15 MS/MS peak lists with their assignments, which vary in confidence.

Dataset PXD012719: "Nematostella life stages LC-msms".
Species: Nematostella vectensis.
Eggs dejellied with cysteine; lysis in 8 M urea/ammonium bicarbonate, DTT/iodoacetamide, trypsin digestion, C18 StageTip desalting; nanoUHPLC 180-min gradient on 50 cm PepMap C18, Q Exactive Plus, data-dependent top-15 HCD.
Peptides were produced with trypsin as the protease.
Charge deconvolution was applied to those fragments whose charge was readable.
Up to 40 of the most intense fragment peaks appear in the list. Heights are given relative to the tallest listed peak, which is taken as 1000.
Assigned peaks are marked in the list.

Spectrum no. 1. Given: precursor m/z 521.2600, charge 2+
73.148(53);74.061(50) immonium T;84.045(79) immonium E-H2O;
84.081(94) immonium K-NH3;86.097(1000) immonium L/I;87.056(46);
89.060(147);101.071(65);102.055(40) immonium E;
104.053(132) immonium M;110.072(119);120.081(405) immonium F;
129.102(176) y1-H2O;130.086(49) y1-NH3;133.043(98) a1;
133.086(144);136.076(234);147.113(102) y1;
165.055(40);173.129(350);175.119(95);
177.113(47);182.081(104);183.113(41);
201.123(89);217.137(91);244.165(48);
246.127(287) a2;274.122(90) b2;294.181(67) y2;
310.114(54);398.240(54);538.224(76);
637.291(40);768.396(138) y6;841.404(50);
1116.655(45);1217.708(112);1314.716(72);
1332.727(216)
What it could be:
1. C[Carbamidomethyl]LMELTFK: 45%

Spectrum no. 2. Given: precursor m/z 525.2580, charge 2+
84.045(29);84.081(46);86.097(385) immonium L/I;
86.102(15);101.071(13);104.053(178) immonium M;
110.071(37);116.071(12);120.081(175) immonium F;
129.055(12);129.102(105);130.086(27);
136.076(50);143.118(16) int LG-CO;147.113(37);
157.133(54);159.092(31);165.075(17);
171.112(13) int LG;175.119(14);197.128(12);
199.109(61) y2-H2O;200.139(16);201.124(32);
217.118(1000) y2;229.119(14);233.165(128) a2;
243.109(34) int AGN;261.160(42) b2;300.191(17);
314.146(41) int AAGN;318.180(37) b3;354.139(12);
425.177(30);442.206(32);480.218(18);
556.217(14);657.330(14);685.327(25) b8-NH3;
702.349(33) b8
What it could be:
1. FLGAAGNAMPT: 50%

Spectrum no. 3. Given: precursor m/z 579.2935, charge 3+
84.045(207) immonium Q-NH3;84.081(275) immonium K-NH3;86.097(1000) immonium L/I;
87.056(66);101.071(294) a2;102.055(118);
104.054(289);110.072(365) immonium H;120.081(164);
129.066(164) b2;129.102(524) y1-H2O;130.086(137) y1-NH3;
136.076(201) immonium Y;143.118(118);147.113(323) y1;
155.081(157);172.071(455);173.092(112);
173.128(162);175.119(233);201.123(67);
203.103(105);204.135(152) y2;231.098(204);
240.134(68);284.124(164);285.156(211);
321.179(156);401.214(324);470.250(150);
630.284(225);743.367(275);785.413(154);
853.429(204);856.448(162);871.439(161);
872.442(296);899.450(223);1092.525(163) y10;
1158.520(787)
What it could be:
1. AGQTVSVHYTGTLTDGK as its M+1 isotope: 65%
2. TERPVC[Carbamidomethyl]KKC[Carbamidomethyl]DSNIK as its M+1 isotope: 10%

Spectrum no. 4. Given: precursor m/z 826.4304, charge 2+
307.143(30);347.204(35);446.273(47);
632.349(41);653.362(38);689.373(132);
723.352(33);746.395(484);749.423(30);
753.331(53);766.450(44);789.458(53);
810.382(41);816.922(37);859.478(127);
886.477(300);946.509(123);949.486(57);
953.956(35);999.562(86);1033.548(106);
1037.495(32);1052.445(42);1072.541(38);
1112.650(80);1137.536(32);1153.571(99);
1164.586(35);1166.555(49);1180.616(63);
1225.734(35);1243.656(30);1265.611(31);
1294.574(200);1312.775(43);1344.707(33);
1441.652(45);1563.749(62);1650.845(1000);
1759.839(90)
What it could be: not identified

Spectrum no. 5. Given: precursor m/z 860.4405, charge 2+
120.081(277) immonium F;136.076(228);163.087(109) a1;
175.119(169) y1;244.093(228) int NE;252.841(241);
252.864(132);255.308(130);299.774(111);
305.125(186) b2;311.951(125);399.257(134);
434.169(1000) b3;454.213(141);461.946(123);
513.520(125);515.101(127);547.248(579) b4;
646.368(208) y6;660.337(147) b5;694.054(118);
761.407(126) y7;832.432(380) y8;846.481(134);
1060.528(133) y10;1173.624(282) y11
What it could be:
1. [Carbamyl]-FNEILEVADGIMVAR: 90%
Precursor mass error: +0.2 ppm; Bonds covered: 8 of 14; Protein match: Pyruvate kinase (NEMVEDRAFT_v1g157664, A7RER9); Organism: Nematostella vectensis

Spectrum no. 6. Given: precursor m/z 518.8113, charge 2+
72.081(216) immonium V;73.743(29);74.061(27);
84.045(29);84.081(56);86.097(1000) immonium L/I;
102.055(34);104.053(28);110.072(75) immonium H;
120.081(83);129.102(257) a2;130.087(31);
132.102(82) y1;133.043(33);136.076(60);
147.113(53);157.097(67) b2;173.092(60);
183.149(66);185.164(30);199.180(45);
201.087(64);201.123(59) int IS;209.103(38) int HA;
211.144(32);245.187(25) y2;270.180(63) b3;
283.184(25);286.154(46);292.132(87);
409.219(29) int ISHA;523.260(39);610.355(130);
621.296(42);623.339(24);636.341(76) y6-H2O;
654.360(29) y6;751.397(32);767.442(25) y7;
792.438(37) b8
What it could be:
1. GVIISHANLL: 98%
Precursor mass error: +0.4 ppm; Bonds covered: 5 of 9; Protein match: long-chain-fatty-acid--CoA ligase (NEMVEDRAFT_v1g195566, A7T2D4); Organism: Nematostella vectensis; Peptide ends: one end was not made by the enzyme

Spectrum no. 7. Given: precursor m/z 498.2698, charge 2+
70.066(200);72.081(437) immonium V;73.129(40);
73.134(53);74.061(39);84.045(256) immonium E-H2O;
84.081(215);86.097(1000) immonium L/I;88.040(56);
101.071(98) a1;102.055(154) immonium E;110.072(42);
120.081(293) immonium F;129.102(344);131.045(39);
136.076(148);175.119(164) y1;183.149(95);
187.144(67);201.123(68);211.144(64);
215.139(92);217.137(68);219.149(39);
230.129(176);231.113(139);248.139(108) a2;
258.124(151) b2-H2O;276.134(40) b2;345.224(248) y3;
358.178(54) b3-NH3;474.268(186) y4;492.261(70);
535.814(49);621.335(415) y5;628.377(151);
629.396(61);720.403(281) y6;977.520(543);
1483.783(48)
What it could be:
1. QFVFEGIR: 99%
Precursor mass error: +1.4 ppm; Bonds covered: 5 of 7; Protein match: Uncharacterized protein (NEMVEDRAFT_v1g198667, A7RL30); Organism: Nematostella vectensis; Peptide ends: one end was not made by the enzyme

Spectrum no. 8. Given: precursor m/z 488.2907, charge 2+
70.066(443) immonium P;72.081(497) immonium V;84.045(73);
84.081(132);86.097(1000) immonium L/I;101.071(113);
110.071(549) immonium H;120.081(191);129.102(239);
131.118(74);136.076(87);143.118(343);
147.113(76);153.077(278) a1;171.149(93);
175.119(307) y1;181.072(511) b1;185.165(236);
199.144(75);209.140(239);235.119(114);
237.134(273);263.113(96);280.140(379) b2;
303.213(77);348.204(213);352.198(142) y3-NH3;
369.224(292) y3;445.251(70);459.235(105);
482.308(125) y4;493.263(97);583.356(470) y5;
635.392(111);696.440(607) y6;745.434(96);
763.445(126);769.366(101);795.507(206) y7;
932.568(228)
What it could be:
1. [Carbamyl]-HVLTIPPR: 90%
Precursor mass error: +0.7 ppm; Bonds covered: 6 of 7

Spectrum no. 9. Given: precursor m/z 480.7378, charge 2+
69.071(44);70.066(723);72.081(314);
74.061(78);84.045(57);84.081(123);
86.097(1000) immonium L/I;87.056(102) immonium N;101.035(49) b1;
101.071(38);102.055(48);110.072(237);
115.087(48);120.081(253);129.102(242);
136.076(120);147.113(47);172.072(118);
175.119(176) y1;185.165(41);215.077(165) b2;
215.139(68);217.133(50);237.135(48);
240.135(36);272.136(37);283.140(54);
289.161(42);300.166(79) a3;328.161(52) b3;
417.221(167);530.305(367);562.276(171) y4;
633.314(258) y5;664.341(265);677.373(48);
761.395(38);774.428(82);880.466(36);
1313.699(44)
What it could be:
1. [Carbamyl]-GNLANC[Carbamidomethyl]IR: 85%
Precursor mass error: +0.4 ppm; Bonds covered: 5 of 7

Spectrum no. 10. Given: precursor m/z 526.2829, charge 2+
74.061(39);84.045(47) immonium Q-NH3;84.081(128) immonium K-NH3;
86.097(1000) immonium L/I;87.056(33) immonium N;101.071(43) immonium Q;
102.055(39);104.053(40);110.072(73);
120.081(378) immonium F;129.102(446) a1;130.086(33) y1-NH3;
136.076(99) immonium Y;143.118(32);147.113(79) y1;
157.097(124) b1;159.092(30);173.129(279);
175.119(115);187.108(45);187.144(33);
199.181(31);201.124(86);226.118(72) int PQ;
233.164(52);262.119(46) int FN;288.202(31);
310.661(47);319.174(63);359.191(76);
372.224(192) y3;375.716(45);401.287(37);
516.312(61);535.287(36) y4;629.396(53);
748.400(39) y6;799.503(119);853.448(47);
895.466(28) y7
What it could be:
1. [Carbamyl]-IFNVYPQK: 90%
Precursor mass error: +1.3 ppm; Bonds covered: 5 of 7; Protein match: dihydropyrimidinase (NEMVEDRAFT_v1g161336, A7RPQ7); Organism: Nematostella vectensis

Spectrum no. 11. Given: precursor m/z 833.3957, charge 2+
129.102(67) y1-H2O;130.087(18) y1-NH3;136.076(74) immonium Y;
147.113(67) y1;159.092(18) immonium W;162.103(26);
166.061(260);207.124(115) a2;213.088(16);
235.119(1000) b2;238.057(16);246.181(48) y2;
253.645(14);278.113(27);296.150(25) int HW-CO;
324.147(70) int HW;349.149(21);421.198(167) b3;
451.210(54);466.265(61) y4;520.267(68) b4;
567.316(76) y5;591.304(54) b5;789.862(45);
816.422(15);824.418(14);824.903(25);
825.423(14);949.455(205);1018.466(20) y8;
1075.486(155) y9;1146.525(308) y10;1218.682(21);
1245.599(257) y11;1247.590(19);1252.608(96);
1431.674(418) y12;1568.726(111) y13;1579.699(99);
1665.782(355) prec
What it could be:
1. PHWVAGC[Carbamidomethyl]YQTGYVK: 99%
Precursor mass error: -0.1 ppm; Bonds covered: 10 of 13; Protein match: 3-keto-disaccharide hydrolase domain-containing protein (NEMVEDRAFT_v1g246689, A7SQ30); Organism: Nematostella vectensis

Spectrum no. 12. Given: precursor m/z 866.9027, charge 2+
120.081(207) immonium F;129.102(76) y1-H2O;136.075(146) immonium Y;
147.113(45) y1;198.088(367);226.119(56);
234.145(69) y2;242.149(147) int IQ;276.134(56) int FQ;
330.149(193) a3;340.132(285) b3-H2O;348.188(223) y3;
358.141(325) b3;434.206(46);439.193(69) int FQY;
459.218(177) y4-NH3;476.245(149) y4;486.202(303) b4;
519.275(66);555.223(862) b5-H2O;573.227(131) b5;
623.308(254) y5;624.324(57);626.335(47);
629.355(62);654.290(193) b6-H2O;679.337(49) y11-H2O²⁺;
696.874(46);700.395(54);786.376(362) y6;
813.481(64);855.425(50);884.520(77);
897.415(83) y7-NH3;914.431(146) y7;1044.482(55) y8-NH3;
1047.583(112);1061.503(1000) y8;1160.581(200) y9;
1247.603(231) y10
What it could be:
1. C[Pyro-carbamidomethyl]TIQSVFQYFQNSK: 70%

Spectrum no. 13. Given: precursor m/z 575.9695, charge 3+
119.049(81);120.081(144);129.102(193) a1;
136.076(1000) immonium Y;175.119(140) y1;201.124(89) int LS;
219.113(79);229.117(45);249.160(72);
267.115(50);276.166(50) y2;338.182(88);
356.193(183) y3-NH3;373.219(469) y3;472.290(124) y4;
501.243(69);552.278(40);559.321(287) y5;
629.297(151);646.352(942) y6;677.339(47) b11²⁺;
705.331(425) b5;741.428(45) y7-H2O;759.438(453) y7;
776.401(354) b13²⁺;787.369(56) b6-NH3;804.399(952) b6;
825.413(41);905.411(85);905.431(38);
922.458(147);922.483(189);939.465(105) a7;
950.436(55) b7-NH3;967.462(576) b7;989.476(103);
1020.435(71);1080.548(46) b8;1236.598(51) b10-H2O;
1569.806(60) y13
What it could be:
1. [Carbamyl]-IYRDNVYLSSVPTR: 80%

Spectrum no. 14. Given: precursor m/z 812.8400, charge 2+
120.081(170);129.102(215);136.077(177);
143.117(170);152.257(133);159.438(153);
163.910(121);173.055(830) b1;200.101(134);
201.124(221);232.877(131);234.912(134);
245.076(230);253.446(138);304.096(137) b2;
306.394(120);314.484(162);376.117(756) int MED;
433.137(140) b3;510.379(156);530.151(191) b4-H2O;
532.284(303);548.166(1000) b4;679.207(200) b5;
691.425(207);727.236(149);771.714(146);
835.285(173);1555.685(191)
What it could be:
1. [Carbamyl]-EMEDMVGLVDESID: 40%

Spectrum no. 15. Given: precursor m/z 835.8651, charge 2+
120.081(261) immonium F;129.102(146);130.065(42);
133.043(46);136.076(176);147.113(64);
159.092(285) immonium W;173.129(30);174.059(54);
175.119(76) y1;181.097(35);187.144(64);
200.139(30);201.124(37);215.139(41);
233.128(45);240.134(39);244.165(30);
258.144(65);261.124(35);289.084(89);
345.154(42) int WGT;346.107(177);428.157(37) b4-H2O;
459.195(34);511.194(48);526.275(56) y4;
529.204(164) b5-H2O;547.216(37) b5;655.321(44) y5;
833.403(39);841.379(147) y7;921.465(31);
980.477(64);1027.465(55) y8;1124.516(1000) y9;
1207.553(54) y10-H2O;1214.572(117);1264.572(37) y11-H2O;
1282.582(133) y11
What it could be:
1. N[Deamidated]SWGTPWGEEGFFR: 95%
Precursor mass error: -0.3 ppm; Bonds covered: 7 of 13; Protein match: cathepsin X (NEMVEDRAFT_v1g117697, A7SGN5); Organism: Nematostella vectensis